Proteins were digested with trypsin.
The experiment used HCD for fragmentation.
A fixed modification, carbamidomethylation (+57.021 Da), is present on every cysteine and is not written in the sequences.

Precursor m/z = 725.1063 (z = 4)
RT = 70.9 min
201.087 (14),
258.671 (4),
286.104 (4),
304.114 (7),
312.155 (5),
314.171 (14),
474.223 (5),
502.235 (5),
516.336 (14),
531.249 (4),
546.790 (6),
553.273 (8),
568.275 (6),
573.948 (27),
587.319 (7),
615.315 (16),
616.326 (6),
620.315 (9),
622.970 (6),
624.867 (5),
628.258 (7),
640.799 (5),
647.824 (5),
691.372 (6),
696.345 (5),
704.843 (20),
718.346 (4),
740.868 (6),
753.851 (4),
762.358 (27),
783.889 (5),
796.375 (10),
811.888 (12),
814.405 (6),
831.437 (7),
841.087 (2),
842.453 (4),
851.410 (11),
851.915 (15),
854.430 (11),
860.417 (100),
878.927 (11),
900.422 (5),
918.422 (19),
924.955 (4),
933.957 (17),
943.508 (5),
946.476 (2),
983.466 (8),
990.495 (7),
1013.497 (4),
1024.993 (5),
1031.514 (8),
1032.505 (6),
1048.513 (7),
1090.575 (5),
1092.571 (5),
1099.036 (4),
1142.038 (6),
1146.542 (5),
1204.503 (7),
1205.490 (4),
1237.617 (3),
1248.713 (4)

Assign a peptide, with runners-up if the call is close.
1) AELMGISTDIFPVDNSDTSSSVDGRRK: 0.99

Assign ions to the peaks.
y4 (516.336), y4++ (258.671), y10 (1092.571), y10++ (546.790), y12++ +SD (647.824), y13++ +N (704.843), y14++ +D (762.358), y15++ +V (811.888), y16++ +P (860.417), y16+++ (573.948), y17++ +F (933.957), y17+++ (622.970), y18++ +I (990.495), y21++ +STD (1142.038), b2 +AE (201.087), b3 +L (314.171), b5 +MG (502.235), b6 +I (615.315), b9 +STD (918.422), b10 +I (1031.514), y14-NH3++ (753.851), y16-H2O++ (851.410), y16-NH3++ (851.915), y17-H2O++ (924.955), b9-H2O (900.422), b10-H2O (1013.497), a6 (587.319), internal-STD-H2O (286.104), internal-STD (304.114), internal-PVD (312.155), internal-PVDNSD (628.258)